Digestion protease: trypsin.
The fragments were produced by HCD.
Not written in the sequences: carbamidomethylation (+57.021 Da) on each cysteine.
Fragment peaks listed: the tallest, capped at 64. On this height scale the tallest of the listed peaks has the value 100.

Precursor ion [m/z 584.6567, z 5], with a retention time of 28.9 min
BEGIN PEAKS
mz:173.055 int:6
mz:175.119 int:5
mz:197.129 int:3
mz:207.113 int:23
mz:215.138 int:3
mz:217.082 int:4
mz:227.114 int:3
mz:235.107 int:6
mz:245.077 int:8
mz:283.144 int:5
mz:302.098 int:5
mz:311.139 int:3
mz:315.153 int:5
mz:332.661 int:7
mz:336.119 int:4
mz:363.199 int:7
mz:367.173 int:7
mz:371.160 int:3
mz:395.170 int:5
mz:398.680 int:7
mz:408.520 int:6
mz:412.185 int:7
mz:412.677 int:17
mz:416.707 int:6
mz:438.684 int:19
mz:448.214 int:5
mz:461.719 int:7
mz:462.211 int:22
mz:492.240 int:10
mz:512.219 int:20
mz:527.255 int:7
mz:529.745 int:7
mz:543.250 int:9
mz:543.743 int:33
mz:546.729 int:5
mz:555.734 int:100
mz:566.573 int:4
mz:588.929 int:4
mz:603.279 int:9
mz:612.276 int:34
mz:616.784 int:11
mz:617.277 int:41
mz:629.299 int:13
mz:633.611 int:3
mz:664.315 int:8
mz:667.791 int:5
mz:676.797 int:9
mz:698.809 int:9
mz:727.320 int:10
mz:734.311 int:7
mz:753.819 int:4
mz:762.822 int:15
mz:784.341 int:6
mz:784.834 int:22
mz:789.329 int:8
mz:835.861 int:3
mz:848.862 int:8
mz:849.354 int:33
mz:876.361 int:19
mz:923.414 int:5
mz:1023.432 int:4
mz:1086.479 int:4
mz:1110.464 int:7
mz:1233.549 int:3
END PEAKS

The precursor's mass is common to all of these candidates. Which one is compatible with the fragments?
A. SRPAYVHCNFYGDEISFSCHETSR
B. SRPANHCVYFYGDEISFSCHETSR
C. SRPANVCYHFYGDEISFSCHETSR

Pick B, SRPANHCVYFYGDEISFSCHETSR.

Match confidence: 99%
Annotation: y1 (175.12); y3 (363.20); y4 (492.24); y5 (629.30); y5++ (315.15); y6 (789.33); y6++ (395.17); y7 (876.36); y7++ (438.68); y8 (1023.43); y8++ (512.22); y9 (1110.46); y9++ (555.73); y10++ (612.28); y10+++ (408.52); y11++ (676.80); y12++ (734.31); y13++ (762.82); b7++ (412.19); b8++ (461.72); b9++ (543.25); b10++ (616.78); b13++ (784.34); b14++ (848.86); y9-H2O++ (546.73); y11-H2O++ (667.79); y13-H2O++ (753.82); b2-NH3 (227.11); GD internal (173.06); SF-CO internal (207.11); DE-CO internal (217.08); SF internal (235.11); DE internal (245.08); YF-CO internal (283.14); GDE internal (302.10); YF internal (311.14); YGD internal (336.12)